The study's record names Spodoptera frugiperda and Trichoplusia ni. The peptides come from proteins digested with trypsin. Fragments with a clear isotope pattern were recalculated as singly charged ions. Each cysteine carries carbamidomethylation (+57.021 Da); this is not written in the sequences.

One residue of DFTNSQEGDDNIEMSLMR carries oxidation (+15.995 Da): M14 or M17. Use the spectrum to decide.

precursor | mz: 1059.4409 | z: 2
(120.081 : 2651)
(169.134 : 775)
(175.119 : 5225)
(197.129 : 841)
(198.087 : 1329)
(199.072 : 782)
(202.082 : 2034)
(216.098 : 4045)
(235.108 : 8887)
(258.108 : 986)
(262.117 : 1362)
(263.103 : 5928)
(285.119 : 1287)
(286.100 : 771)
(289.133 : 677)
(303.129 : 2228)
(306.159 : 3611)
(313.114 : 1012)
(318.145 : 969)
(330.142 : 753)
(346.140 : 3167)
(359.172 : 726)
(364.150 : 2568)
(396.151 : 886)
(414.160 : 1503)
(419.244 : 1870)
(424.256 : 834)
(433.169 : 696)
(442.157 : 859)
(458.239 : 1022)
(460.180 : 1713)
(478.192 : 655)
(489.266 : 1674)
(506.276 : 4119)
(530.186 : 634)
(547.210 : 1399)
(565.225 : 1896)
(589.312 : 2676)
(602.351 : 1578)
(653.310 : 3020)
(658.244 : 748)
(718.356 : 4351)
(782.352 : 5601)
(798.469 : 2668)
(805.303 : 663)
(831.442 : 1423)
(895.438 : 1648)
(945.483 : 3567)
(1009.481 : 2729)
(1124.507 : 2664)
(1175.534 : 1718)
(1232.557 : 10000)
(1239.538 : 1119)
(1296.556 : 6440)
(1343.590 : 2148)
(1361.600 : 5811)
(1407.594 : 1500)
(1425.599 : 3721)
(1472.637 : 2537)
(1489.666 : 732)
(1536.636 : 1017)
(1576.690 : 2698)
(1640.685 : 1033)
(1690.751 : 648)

Placement on M14 fits y2 at 306.159, y3 at 419.244 and y4 at 506.276; placement on M17 does not. The residue carrying it is M14: DFTNSQEGDDNIEM[Oxidation]SLMR.

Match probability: 99%
Interpreted peaks: 120.081 = immonium F; 175.119 = y1; 198.087 = internal TN-H2O; 202.082 = internal NS; 216.098 = internal TN; 235.108 = a2; 258.108 = internal QE; 263.103 = b2; 285.119 = internal TNS-H2O; 289.133 = y2-NH3; 303.129 = internal TNS; 306.159 = y2; 330.142 = internal NSQ; 346.140 = b3-H2O; 364.150 = b3; 419.244 = y3; 460.180 = b4-H2O; 478.192 = b4; 506.276 = y4; 547.210 = b5-H2O; 565.225 = b5; 589.312 = y5-CH4SO; 653.310 = y5; 718.356 = y6-CH4SO; 782.352 = y6; 805.303 = b7-NH3; 831.442 = y7-CH4SO; 895.438 = y7; 945.483 = y8-CH4SO; 1009.481 = y8; 1124.507 = y9; 1175.534 = y10-CH4SO; 1232.557 = y11-CH4SO; 1239.538 = y10; 1296.556 = y11; 1361.600 = y12-CH4SO; 1407.594 = y12-H2O; 1425.599 = y12; 1489.666 = y13-CH4SO; 1536.636 = y13-NH3; 1576.690 = y14-CH4SO; 1640.685 = y14; 1690.751 = y15-CH4SO